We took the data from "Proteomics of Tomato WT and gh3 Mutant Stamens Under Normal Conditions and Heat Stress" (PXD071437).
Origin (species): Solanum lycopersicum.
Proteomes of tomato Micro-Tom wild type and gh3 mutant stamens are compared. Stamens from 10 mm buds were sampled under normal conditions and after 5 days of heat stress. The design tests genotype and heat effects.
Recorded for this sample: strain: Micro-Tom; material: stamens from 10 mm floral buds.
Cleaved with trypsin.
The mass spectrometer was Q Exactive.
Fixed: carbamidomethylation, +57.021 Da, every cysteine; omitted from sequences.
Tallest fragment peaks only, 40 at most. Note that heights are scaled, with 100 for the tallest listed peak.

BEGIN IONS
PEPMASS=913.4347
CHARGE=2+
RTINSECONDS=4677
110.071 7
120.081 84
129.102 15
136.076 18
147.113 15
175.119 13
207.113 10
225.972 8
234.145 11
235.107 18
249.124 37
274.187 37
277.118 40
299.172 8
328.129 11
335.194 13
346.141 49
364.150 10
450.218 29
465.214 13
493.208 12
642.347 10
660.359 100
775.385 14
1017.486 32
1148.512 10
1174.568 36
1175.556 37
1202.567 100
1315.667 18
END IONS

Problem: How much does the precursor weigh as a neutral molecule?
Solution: Take the m/z, subtract 1.00728, multiply what remains by 2, and you get 1824.855 Da.

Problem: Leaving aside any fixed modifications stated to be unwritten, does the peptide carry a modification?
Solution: No, none.

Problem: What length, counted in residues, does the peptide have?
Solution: A total of 16 residues.

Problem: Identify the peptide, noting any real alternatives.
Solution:
1) EFSFLGQNQDPLDTSK 99%

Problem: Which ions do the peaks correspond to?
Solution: 120.081 -> Imm-F, 129.102 -> y1-H2O, 147.113 -> y1, 207.113 -> internal FS-CO, 234.145 -> y2, 235.107 -> internal FS, 249.124 -> a2, 277.118 -> b2, 299.172 -> internal LGQ, 335.194 -> y3, 346.141 -> b3-H2O, 364.150 -> b3, 450.218 -> y4, 493.208 -> b4-H2O, 642.347 -> y6-H2O, 660.359 -> y6, 775.385 -> y7, 1017.486 -> y9, 1148.512 -> b10-H2O, 1202.567 -> y11, 1315.667 -> y12